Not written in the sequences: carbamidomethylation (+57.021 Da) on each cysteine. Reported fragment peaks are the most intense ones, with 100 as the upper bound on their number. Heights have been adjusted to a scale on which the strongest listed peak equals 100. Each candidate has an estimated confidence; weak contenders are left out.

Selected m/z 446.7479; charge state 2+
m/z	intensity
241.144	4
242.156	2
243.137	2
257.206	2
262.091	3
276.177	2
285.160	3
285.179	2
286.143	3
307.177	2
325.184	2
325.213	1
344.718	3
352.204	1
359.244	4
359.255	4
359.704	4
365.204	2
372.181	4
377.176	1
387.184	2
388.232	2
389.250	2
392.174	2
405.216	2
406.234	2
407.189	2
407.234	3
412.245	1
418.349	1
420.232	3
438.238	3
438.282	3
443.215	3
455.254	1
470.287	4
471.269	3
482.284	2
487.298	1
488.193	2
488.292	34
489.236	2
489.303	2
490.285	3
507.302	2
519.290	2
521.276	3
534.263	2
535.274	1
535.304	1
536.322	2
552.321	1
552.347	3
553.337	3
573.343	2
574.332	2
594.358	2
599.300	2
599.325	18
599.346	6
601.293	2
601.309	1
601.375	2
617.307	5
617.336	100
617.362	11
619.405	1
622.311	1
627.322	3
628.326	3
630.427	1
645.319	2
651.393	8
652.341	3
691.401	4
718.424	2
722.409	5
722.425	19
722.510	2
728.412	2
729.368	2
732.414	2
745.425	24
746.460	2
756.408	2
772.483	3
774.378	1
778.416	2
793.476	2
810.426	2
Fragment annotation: 359.244 -> y3 +IAR, 488.292 -> y4 +E, 617.336 -> y5 +E, 745.425 -> y6 +K, 276.177 -> b2 +FK, 405.216 -> b3 +E, 534.263 -> b4 +E, 470.287 -> y4-H2O, 471.269 -> y4-NH3, 599.325 -> y5-H2O, 728.412 -> y6-NH3, 438.238 -> prec-NH3++, 243.137 -> internal-EI, 372.181 -> internal-EEI
Top hit: FKEEIAR (75%)

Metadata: Species: Arabidopsis thaliana. Recorded for this sample: material: seedlings; time: 10 days; extract: anti-GFP immunoprecipitation. Proteins were cut into peptides with trypsin. Spectra were recorded on timsTOF Pro using CID fragmentation.